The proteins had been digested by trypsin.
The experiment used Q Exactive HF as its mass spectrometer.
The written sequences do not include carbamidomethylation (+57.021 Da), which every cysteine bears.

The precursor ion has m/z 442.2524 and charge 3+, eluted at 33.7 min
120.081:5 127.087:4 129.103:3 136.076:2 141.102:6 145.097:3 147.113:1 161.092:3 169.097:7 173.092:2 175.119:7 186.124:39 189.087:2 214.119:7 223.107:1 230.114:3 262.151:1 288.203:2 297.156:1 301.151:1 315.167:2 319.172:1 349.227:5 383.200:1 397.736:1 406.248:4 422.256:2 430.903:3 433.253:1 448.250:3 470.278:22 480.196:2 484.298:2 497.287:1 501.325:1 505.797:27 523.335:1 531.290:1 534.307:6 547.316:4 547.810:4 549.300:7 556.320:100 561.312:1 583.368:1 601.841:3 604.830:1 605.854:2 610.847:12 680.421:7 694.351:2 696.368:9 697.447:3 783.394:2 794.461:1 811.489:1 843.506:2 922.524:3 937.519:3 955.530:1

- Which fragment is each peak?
  y1 (175.119) | y4 (501.325) | y6 (697.447) | y6^2+ (349.227) | y7 (811.489) | y7^2+ (406.248) | y9^2+ (470.278) | y10^2+ (505.797) | y11^2+ (556.320) | y12^2+ (605.854) | b2 (214.119) | b3 (315.167) | y4-NH3 (484.298) | y5-NH3 (583.368) | y6-NH3 (680.421) | y7-NH3 (794.461) | y7-NH3^2+ (397.736) | y8-NH3^2+ (433.253) | y9-NH3 (922.524) | y10-NH3^2+ (497.287) | y11-H2O^2+ (547.316) | y11-NH3^2+ (547.810) | b3-H2O (297.156) | a2 (186.124) | int(TA-CO) (145.097) | int(TA) (173.092) | int(TAG) (230.114) | int(TAGA) (301.151) | int(PVGIR) (523.335)

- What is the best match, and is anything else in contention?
  NVTAGANPVGIRR
Confidence: secure, 99%

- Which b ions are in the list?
  b2 and b3.